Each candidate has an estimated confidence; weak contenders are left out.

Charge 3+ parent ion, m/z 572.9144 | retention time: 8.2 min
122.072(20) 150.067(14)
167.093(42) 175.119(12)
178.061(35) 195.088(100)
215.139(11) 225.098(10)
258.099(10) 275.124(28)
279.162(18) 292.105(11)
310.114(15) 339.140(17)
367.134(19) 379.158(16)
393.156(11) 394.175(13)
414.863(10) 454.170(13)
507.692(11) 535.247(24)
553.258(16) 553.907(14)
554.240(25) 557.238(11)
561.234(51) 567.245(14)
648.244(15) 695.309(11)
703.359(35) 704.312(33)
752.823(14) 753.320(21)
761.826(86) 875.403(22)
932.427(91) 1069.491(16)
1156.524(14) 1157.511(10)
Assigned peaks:
  195.088 b2
  932.427 y9
  761.826 y15(2+)
  167.093 a2
  703.359 y6
  704.312 y14(2+)
  554.240 y16(3+)+i
  535.247 y10(2+)
  875.403 y8
  753.320 y15-NH3(2+)
  367.134 b4
  339.140 a4
  1069.491 y10
  648.244 b7
  310.114 b3
  553.907 y16(3+)
  752.823 y15-H2O(2+)
  567.245 prec-NH3(3+)
  1156.524 y11
  695.309 y14-H2O(2+)
  215.139 y2
  292.105 b3-H2O
  393.156 b8(2+)
  507.692 b11(2+)
  225.098 int. HS
Ranking: {"GHDGGHSHGGDMSNRPV": "99%"}
PTMs: none
Monoisotopic mass: 1715.7183 Da
Error: +1.8 ppm
Share of listed intensity explained: 71%
Cleavages seen: 10 of 16
Source protein: Serine/threonine-protein phosphatase 1 regulatory subunit 10 (PPP1R10, Q96QC0)
Organism: Homo sapiens
Order not shown by the fragments: G5-H6, G10-D11, M12-R15, P16-V17

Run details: The sample comes from Homo sapiens. Fragmentation mode: HCD.